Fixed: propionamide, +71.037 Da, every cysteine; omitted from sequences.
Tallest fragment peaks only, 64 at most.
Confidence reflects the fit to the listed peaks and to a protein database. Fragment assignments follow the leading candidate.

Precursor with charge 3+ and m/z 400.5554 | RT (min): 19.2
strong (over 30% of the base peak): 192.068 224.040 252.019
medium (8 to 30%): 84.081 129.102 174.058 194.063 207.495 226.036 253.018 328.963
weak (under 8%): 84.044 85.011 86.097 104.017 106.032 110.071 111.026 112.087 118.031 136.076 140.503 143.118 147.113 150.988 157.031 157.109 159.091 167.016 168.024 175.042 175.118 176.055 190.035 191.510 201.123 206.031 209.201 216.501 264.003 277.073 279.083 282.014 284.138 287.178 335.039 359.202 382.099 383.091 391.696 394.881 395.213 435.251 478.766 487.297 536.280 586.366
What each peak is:
* 84.081 = Imm-K-NH3
* 112.087 = Imm-R-NH3
* 157.109 = y1-H2O
* 159.091 = Imm-W
* 175.118 = y1
* 359.202 = y3
* 394.881 = p-NH3 3+
* 395.213 = p-NH3 3+ 13C
* 435.251 = y7 2+
* 478.766 = y8 2+
* 487.297 = y4
* 536.280 = y9 2+
* 586.366 = y5
Candidate: KDSPWVKPSR
Posterior probability: 0.90
Mods: none
Cleavages seen: 7 of 9
From protein: Histone-lysine N-methyltransferase EHMT2 (Ehmt2, Q9Z148)
Taxon: Mus musculus
Measured neutral mass: 1198.644 Da

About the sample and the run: The biological material was derived from Mus musculus. Recorded for this sample: strain: NIH-3T3; material: fibroblast cells; treatment: retroviral transduction of ARHGAP36-LAP; time: 24 hours after transduction; medium: DMEM with 10% calf serum; extract: LAP tandem affinity purification (anti-GFP and S-protein beads), on-bead digest. The protease here was trypsin.